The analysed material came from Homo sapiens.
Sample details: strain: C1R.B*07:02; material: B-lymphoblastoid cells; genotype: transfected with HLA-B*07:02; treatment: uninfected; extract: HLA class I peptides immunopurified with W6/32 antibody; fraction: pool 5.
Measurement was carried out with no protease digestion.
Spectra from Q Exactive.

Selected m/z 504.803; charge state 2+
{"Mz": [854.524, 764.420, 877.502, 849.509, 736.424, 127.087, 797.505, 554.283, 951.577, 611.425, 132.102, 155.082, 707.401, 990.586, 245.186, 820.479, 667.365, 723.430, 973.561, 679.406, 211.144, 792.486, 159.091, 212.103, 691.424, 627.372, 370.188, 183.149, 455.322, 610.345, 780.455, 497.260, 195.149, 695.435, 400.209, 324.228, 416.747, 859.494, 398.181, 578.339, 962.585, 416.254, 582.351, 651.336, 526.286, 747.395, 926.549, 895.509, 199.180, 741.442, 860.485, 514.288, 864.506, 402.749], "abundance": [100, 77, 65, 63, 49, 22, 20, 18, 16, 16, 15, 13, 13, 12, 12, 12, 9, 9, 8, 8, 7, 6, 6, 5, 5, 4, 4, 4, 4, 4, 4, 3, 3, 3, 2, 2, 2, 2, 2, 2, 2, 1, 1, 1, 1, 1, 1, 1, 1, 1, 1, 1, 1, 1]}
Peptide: GPGWRPLLL
How sure: almost certain, 99%
Modifications: none
Chemical formula: C49H77N13O10
Calculated mass: 1007.5916 Da
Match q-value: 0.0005
Species: Homo sapiens
Precursor neutral mass: 1007.591 Da
Residues whose order the peaks leave open: none
Peaks accounted for: 132.102 is y1 | 245.186 is y2 | 455.322 is y4 | 611.425 is y5 | 797.505 is y6 | 854.524 is y7 | 951.577 is y8 | 155.082 is b2 | 212.103 is b3 | 398.181 is b4 | 554.283 is b5 | 651.336 is b6 | 764.420 is b7 | 877.502 is b8 | 747.395 is b7-NH3 | 859.494 is b8-H2O | 860.485 is b8-NH3 | 127.087 is a2 | 370.188 is a4 | 526.286 is a5 | 736.424 is a7 | 849.509 is a8 | 183.149 is internal-PL-CO | 211.144 is internal-PL | 324.228 is internal-PLL | 400.209 is internal-GWR | 497.260 is internal-PGWR | 707.401 is internal-PGWRPL | 159.091 is imm. W